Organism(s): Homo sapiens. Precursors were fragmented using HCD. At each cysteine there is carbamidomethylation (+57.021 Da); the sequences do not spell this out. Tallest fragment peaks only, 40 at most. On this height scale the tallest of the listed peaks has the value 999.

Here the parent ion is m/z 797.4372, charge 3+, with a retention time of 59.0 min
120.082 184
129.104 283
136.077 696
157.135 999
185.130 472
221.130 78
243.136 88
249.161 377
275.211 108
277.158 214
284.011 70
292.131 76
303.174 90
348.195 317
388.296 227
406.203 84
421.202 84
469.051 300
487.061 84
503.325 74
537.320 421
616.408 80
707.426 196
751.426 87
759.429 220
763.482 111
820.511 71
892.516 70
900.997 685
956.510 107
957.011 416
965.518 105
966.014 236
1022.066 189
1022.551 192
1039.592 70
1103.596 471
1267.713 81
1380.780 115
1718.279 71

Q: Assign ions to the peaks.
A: 157.135: a2, 136.077: immonium Y, 900.997: y14++, 185.130: b2, 1103.596: y17++, 957.011: y15-NH3++, 249.161: int(IY-CO), 348.195: b3, 129.104: y1-H2O, 966.014: y15++ 13C, 388.296: y3, 759.429: y12++, 277.158: int(IY), 1022.066: y16++, 120.082: immonium F, 1380.780: y11, 763.482: y6, 275.211: y2, 956.510: y15-H2O++, 965.518: y15++, 243.136: int(LE), 406.203: int(YLE), 421.202: int(PWH), 1267.713: y10, 616.408: y5, 503.325: y4, 1039.592: y8, 892.516: y7

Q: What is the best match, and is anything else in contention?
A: AIYLEPWHLDIFEFLDLKK
Confidence: very strong
Close rivals: none close

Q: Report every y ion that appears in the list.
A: y2, y3, y4, y5, y6, y7, y8, y10, y11, y12, y14, y15, y16 and y17.